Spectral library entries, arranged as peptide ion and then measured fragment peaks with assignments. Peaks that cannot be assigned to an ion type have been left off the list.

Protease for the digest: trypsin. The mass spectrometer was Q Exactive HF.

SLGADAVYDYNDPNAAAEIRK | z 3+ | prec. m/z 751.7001
129.066,8 (internal GA) | 129.102,31 (y1-H2O) | 130.086,6 (y1-NH3) | 136.075,54 (Y immonium) | 147.113,6 (y1)
173.128,100 (a2) | 187.071,15 (internal AD) | 201.123,27 (b2) | 212.103,8 (internal PN) | 240.135,7 (b3-H2O)
244.093,20 (internal GAD) | 251.103,13 (internal YD-CO) | 258.109,6 (internal ADA) | 258.145,25 (b3) | 279.099,10 (internal YD)
283.142,7 (internal PNA) | 315.131,20 (internal GADA) | 329.183,6 (b4) | 378.165,5 (internal VYD) | 393.143,9 (internal DYN)
416.300,7 (y3) | 426.201,8 (b5-H2O) | 545.345,7 (y4) | 616.379,10 (y5) | 687.410,14 (y6)
758.452,13 (y7) | 969.550,61 (y9) | 1361.683,11 (y12)
Chance of being right: 0.99

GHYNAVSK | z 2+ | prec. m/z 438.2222
129.102,100 (y1-H2O) | 130.087,19 (y1-NH3) | 136.076,29 (Y immonium) | 147.113,18 (y1) | 167.093,12 (a2)
195.088,34 (b2) | 216.135,6 (y2-H2O) | 234.145,15 (y2) | 333.213,4 (y3) | 349.153,11 (internal YNA)
358.151,6 (b3) | 543.231,8 (b5) | 681.361,6 (y6)
Chance of being right: 0.98

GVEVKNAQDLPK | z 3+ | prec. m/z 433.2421
129.102,100 (a2) | 130.087,7 (y1-NH3) | 147.113,10 (y1) | 157.097,7 (b2) | 226.154,9 (y2-H2O)
244.165,28 (y2) | 315.130,2 (internal AQD) | 357.249,3 (y3) | 429.173,4 (internal NAQD) | 472.276,4 (y4)
671.370,4 (y6) | 785.409,4 (y7)
Chance of being right: 0.99